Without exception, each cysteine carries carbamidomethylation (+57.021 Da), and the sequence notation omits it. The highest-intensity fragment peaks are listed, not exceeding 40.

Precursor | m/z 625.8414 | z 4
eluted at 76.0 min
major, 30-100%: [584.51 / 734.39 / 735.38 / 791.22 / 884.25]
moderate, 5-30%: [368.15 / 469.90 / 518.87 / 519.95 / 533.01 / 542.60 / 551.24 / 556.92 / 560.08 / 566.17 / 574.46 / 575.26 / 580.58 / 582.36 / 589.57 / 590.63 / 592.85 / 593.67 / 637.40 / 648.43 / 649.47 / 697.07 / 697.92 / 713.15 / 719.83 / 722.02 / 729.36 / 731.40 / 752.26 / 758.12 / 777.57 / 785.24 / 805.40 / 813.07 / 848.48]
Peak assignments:
637.40,y5
734.39,y6
805.40,y7
584.51,b10²⁺
648.43,b11²⁺
713.15,b12²⁺
777.57,b13²⁺
813.07,b14²⁺
848.48,b15²⁺
884.25,b16²⁺
551.24,b5-H2O
368.15,b3-NH3 or y6²⁺
735.38,y6 iso1
Candidates, best first:
- DRLALRSLIEKEEAAAPPKTYE - very high
Chemical formula: C110H182N30O36 | Theoretical neutral mass: 2499.3333 Da | Backbone bonds with an ion: 8 of 21 | Source protein: Glycylpeptide N-tetradecanoyltransferase (nmt1, O43010) | Precursor neutral mass: 2499.336 Da

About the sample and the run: Sample source (organism): Schizosaccharomyces pombe OY26. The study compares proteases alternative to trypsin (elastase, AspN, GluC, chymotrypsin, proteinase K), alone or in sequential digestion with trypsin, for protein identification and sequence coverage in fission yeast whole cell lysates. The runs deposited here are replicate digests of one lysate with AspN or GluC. Sample conditions: strain: oy26; material: whole cell lysate; extract: in-gel digest with AspN. The protein sample was treated with Asp-N for digestion. Setup: LTQ Orbitrap Elite, CID. MS2 resolution: low (0.5 m/z tolerance).